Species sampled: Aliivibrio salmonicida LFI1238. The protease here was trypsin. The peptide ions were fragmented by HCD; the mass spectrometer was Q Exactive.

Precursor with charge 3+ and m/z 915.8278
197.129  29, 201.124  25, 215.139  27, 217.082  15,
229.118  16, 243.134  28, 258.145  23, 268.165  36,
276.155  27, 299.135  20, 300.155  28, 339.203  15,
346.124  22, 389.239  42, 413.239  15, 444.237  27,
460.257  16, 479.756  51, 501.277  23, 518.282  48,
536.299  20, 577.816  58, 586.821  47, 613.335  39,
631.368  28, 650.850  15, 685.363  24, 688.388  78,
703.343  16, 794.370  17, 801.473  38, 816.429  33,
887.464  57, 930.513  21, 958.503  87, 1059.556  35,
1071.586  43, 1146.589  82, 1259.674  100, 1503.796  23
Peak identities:
276.16  y2+
389.24  y3+
518.28  y4+
631.37  y5+
688.39  y6+
801.47  y7+
930.51  y8+
1059.56  y9+
1146.59  y10+
1259.67  y11+
460.26  b4+
703.34  b6+
816.43  b7+
887.46  b8+
444.24  b8++
958.50  b9+
479.76  b9++
1071.59  b10+
536.30  b10++
586.82  b11++
650.85  b13++
258.15  y2-H2O+
577.82  b11-H2O++
613.34  b12-H2O++
685.36  b14-H2O++
197.13  int LT-H2O
201.12  int IS
215.14  int LT
217.08  int SE
229.12  int DI
243.13  int EI
300.16  int DIA
346.12  int SEE
413.24  int EIGL
Candidate sequences:
1) KAM(+15.99)LQDIAALTAGSVISEEIGLELEK (prob. 99%)
Elemental formula: C119H205N29O42S; Calculated monoisotopic mass: 2744.4518 Da; Precursor error: +3.6 ppm; Explained intensity: 90%; Backbone bonds with an ion: 18 of 25; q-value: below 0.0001; Source protein: Chaperonin GroEL (groL1, B6ENX0); Residues: 286-311; Taxon: Aliivibrio salmonicida; Measured neutral mass: 2744.462 Da; Order taken from the database: K1-L4, Q5-D6, A12-G13, S14-V15, E25-K26